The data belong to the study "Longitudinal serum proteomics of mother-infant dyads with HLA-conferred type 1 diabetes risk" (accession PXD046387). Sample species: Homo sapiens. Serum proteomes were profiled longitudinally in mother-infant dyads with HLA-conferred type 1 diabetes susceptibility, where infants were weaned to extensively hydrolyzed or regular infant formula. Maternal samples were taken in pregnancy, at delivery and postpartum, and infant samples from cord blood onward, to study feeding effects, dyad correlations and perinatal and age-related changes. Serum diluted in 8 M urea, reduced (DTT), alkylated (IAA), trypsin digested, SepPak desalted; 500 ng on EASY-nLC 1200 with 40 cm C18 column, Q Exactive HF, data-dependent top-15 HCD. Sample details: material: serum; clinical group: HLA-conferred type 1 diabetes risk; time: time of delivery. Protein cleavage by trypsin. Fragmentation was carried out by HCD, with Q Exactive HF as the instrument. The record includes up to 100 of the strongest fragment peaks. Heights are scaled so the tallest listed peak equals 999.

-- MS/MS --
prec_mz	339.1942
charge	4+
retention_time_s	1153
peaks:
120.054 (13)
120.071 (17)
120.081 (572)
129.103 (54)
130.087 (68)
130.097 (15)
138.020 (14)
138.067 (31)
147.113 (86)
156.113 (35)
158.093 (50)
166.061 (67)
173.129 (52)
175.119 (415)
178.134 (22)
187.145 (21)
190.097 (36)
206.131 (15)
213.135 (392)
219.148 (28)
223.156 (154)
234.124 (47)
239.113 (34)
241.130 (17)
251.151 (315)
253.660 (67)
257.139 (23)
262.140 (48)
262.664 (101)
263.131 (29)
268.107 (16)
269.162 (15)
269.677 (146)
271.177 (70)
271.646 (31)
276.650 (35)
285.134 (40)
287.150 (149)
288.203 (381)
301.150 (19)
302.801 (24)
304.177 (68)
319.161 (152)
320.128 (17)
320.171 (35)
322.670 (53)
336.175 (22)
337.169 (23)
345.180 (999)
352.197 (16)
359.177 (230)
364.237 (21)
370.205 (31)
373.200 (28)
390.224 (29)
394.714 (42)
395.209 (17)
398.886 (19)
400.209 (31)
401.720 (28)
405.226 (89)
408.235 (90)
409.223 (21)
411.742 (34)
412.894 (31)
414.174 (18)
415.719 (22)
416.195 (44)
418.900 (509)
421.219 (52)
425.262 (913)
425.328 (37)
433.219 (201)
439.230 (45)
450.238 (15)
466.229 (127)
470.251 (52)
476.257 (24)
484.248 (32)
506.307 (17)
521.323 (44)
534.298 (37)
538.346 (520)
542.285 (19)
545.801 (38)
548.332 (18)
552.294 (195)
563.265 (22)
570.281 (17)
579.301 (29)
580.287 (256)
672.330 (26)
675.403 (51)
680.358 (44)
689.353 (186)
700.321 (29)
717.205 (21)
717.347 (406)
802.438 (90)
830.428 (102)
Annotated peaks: 175.119 y1 +R, 288.203 y2 +L, 425.262 y3 +H, 213.135 y3^2+, 538.346 y4 +L, 269.677 y4^2+, 675.403 y5 +H, 411.742 y6^2+ +F, 476.257 y7^2+ +E, 418.900 y9^3+ +FR, 158.093 y1-NH3, 271.177 y2-NH3, 408.235 y3-NH3, 521.323 y4-NH3, 545.801 y8-NH3^2+, 219.148 a2, 223.156 int. HL-CO, 251.151 int. HL, 257.139 int. FH-CO, 285.134 int. FH, 304.177 int. FR, 364.237 int. LHL, 414.174 int. EFH, 433.219 int. FRE, 570.281 int. REFH, 580.287 int. FREF, 120.081 F immonium
Candidates, best first:
1) VFREFHLHLR, very high
Formula: C64H96N20O13
Calculated mass: 1352.7466 Da
Intensity explained: 53%
Backbone bonds with an ion: 8 of 9
Residues whose order the peaks leave open: F2-R3
Apparently also in the isolation window: SLHTLFGDK/3 at m/z 339.85, with 147.113 y1, 262.140 y2, 319.161 y3, 439.230 b4, 466.229 y4, 680.358 y6